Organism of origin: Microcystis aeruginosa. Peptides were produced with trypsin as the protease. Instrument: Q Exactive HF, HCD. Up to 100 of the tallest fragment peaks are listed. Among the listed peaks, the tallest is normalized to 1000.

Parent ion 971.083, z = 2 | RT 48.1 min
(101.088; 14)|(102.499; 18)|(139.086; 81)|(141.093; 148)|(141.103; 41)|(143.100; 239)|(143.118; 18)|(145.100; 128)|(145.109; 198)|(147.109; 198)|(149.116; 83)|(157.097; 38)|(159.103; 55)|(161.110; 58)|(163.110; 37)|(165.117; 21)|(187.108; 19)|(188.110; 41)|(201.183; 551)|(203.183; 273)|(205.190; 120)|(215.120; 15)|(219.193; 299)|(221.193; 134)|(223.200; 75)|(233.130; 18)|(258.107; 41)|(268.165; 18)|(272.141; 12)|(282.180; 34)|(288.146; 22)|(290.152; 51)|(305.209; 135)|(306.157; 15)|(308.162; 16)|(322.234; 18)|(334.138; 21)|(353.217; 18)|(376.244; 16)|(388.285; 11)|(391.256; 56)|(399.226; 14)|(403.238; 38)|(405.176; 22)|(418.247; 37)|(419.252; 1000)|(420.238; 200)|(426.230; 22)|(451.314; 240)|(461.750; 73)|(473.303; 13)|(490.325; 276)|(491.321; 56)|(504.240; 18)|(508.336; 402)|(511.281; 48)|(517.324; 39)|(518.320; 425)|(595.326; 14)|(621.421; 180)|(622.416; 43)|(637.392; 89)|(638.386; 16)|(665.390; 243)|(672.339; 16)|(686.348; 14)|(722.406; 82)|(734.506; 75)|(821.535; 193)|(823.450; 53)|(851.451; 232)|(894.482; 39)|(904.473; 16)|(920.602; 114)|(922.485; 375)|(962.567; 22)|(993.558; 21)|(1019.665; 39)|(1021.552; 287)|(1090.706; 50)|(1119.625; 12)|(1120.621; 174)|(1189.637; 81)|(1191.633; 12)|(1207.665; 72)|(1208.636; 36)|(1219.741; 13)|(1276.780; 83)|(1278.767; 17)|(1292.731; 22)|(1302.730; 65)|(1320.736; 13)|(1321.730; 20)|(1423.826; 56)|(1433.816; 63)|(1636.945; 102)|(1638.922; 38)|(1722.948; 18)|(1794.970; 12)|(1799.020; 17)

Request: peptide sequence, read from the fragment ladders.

In neutral form, the 2+ precursor at m/z 971.083 has a mass of 1940.151 Da.

y ladder (C-terminus first), start = water + proton (19.018):
y1 451.314: +432.296 = K(+304.21)
y2 508.336: +57.022 = G
y3 621.421: +113.085 = L/I
y4 734.506: +113.085 = L/I
y5 821.535: +87.029 = S
y6 920.602: +99.067 = V
y7 1019.665: +99.063 = V
y8 1090.706: +71.041 = A
y9 1219.741: +129.035 = E
y10 1276.780: +57.039 = G
Going from the last y ion to the whole peptide (MH+): 664.38 = a gap, left open

b ladder, starting at 1.007 for a proton, read from the N-terminus:
b1 419.252: +418.245 = N with the terminal +304.21
b2 518.320: +99.068 = V
b3 665.390: +147.070 = F
b4 722.406: +57.016 = G
b5 851.451: +129.045 = E
b6 922.485: +71.034 = A
b7 1021.552: +99.067 = V
b8 1120.621: +99.069 = V
b9 1207.665: +87.044 = S
b10 1320.736: +113.071 = L/I
b11 1433.816: +113.080 = L/I
MH+ - H2O - last b ion: 489.33 = a gap consistent with G + K(+304.21)

The peptide assignment is [iTRAQ8plex]-NVFGEAVVSLLGK[iTRAQ8plex], for which the calculated mass is 1940.156 Da. Telling L from I takes more than these masses.

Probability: 99%
Interpreted peaks: 419.252 (b1) | 518.320 (b2) | 508.336 (y2) | 922.485 (b6) | 1021.552 (b7) | 490.325 (a2) | 665.390 (b3) | 451.314 (y1) | 851.451 (b5) | 821.535 (y5) | 621.421 (y3) | 1120.621 (b8) | 305.209 (tag ion) | 920.602 (y6) | 637.392 (a3) | 1276.780 (y10) | 722.406 (b4) | 1189.637 (b9-H2O) | 734.506 (y4) | 1207.665 (b9) | 1302.730 (b10-H2O) | 1433.816 (b11) | 391.256 (a1) | 1423.826 (y11) | 823.450 (a5) | 1090.706 (y8) | 258.107 (internal GEA) | 1019.665 (y7) | 962.567 (p-NH3(2+)) | 405.176 (internal FGEA) | 334.138 (internal FGE) | 993.558 (a7) | 1321.730 (b10 M+1) | 187.108 (internal VS) | 904.473 (b6-H2O) | 1320.736 (b10) | 1219.741 (y9)